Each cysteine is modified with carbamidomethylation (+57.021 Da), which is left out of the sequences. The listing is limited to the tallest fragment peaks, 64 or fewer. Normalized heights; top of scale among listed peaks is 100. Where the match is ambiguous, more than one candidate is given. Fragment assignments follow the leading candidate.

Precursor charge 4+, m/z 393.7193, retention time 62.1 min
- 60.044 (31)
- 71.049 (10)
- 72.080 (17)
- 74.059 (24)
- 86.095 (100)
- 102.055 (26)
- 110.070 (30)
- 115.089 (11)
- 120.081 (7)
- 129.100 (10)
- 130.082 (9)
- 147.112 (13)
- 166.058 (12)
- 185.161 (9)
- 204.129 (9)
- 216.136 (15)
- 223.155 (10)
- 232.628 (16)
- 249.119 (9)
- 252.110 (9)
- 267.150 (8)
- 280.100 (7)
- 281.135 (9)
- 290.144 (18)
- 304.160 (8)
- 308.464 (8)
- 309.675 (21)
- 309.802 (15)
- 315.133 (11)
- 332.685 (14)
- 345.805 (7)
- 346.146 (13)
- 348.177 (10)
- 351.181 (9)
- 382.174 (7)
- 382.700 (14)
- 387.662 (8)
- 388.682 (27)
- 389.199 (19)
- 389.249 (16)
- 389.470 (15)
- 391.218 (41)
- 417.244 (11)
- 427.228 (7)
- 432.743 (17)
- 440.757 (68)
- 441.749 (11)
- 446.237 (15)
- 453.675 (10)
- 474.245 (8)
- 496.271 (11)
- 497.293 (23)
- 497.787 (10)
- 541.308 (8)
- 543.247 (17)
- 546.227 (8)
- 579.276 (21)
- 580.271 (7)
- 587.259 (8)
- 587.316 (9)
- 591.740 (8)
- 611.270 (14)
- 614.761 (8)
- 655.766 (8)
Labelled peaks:
60.044	a1
72.080	immonium V
86.095	immonium L/I
102.055	immonium E
110.070	immonium H
120.081	immonium F
216.136	b2
252.110	NH internal
281.135	b5-H2O^2
290.144	b5^2
304.160	y2
348.177	b9^3
382.700	y6-NH3^2
391.218	y6^2
417.244	y3
440.757	y7^2
497.293	y8^2
579.276	b5
Possible identities: {"SKFESLVNHLIER": 0.99}
Modified residues: none | Explained intensity: 46% | Protein: Heat shock 70 kDa protein, mitochondrial (L484_014800, W9SKK5) | Position in protein: 341-353 | Measured neutral mass: 1570.848 Da

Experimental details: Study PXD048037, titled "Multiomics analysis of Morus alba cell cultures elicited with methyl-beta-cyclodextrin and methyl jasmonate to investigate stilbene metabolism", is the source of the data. Origin (species): Morus alba. Conditions of this sample: material: suspension culture cells; extract: total protein, phenol extraction, tryptic digest; time: 72 h. Protease for the digest: trypsin. Acquisition: CID on 6550 iFunnel Q-TOF LC/MS.